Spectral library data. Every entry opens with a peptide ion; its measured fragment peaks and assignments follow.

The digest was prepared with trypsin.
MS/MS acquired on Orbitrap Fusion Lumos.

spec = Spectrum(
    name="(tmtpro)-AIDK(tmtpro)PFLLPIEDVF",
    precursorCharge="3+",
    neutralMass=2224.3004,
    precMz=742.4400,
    mz_values=[120.081, 183.149, 187.108, 211.144, 226.812, 226.828, 263.139, 299.061, 340.187, 358.210, 376.250, 455.213, 489.336, 518.334, 518.835, 518.882, 554.281, 568.295, 583.305, 604.362, 626.400, 626.899, 640.396, 640.895, 682.937, 683.440, 696.936, 697.438, 739.984, 753.480, 753.979, 803.392, 876.531, 959.478, 960.485, 981.081, 1073.570, 1220.650, 1232.726, 1345.813],
    intensity_values=[73, 132, 39, 97, 126, 274, 278, 48, 84, 46, 47, 391, 46, 124, 578, 41, 38, 46, 66, 115, 45, 122, 172, 668, 39, 230, 254, 999, 135, 202, 825, 97, 48, 132, 160, 88, 84, 36, 42, 46],
    annotation=["immonium F", "LP-CO internal", "", "LP internal", "", "", "", "", "PIE internal", "PFL internal", "b1", "PIED internal", "b2", "", "b4 2+", "", "PIEDV internal", "", "", "b3", "", "", "", "b6 2+", "", "", "", "b7 2+", "", "", "b8 2+", "", "", "", "", "b12 2+", "", "", "", ""]
)
Confidence: high, 99%

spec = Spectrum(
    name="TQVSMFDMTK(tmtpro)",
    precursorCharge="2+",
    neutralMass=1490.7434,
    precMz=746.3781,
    mz_values=[119.081, 202.118, 212.103, 219.079, 226.821, 230.113, 230.170, 233.180, 268.129, 297.155, 300.137, 305.214, 329.181, 353.182, 367.197, 381.176, 388.287, 390.716, 394.142, 398.203, 416.213, 430.174, 451.319, 471.255, 481.174, 552.367, 566.291, 665.399, 679.378, 683.407, 780.420, 798.434, 927.493, 945.502, 1076.541, 1163.573, 1262.644, 1330.740, 1331.703, 1335.717],
    intensity_values=[215, 40, 63, 67, 238, 999, 59, 42, 38, 33, 84, 88, 235, 40, 37, 47, 83, 51, 76, 226, 120, 46, 516, 31, 56, 547, 49, 41, 82, 564, 89, 567, 33, 510, 159, 314, 92, 40, 63, 41],
    annotation=["", "a2", "b2-H2O", "SM internal", "", "b2", "", "", "", "", "", "intact tag", "b3", "", "", "", "", "", "MFD internal", "b4-H2O", "b4", "", "y1", "", "SMFD internal", "y2", "", "y3-H2O", "", "y3", "y4-H2O", "y4", "y5-H2O", "y5", "y6", "y7", "y8", "", "", ""]
)
Confidence: high, 99%